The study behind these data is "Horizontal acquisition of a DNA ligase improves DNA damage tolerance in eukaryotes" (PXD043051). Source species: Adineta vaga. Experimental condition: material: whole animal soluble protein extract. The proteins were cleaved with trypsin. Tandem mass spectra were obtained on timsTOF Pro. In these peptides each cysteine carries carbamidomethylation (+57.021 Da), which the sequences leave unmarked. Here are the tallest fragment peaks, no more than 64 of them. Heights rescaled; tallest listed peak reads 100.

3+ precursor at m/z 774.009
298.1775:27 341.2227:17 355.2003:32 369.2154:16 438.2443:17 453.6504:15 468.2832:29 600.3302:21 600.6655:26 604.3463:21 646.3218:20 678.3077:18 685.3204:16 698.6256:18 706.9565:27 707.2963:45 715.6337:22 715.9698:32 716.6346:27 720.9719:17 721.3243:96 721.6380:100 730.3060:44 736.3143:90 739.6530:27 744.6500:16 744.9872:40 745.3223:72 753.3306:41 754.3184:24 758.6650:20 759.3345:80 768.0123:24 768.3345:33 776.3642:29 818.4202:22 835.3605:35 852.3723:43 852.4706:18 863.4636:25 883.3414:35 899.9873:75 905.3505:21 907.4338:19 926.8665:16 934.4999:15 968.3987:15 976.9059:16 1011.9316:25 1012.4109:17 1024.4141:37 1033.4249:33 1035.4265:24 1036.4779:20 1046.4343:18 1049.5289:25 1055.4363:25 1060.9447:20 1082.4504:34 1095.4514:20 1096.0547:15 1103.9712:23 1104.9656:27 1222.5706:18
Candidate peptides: unassigned